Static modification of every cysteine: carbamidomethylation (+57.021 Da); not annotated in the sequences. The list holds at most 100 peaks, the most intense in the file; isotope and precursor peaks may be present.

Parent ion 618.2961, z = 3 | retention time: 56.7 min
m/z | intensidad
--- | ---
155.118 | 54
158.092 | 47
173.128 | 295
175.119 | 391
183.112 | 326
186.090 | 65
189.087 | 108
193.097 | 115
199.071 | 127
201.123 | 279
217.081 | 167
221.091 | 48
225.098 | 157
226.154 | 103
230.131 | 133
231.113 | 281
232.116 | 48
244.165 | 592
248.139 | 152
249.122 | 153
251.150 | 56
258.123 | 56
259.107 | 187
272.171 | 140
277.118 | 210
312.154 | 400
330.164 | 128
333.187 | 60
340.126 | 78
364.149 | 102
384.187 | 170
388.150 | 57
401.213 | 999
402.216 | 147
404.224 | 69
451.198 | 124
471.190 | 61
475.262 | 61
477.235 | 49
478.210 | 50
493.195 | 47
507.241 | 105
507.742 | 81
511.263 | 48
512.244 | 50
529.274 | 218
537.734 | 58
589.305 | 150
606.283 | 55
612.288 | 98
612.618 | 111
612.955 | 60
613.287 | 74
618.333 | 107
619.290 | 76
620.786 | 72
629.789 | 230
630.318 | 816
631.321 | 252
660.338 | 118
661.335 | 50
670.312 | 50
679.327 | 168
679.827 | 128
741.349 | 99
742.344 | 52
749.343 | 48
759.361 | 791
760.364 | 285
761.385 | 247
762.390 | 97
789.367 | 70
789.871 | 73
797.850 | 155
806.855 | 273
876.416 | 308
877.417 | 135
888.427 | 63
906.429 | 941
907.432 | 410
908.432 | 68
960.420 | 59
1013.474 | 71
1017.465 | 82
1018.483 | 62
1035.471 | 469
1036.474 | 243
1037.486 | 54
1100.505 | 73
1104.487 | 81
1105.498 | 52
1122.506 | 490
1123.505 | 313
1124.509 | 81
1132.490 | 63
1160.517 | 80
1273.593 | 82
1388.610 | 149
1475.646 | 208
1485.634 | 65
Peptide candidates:
  QFGYVGTSHDTANAASAR - probable, 90%
PTMs: none | Matched intensity: 22% | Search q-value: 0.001 | Protein's organism: Ruegeria pomeroyi
Peak identities:
158.092: y(1)-NH3
175.119: y(1)
248.139: a(2)
258.123: b(2)-H2O
259.107: b(2)-NH3
333.187: y(3)
340.126: int SHD
404.224: y(4)
475.262: y(5)
478.210: b(4)-H2O
507.241: y(10)²⁺
507.742: y(10)²⁺ M+1
537.734: b(10)-H2O²⁺
589.305: y(6)
612.288: parent-H2O³⁺
612.618: parent-H2O³⁺ M+1
612.955: parent-H2O³⁺ M+2
613.287: parent-H2O³⁺ M+3
620.786: y(13)-H2O²⁺
629.789: y(13)²⁺
660.338: y(7)
661.335: y(7) M+1
679.327: y(14)²⁺
679.827: y(14)²⁺ M+1
761.385: y(8)
762.390: y(8) M+1
789.367: y(16)²⁺
789.871: y(16)²⁺ M+1
876.416: y(9)
877.417: y(9) M+1
960.420: b(9)-NH3
1013.474: y(10)
1100.505: y(11)

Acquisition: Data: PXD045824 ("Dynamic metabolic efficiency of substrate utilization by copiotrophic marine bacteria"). Organisms in this study: Alteromonas macleodii and Ruegeria pomeroyi DSS-3. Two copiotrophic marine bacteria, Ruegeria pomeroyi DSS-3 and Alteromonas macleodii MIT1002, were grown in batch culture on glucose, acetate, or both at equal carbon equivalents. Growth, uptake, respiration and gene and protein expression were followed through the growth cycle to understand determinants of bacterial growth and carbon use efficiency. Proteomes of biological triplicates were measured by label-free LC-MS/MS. Experimental condition: strain: DSS-3; material: cells; medium: acetate. Proteins were subjected to digestion with trypsin. Spectra from Orbitrap Fusion.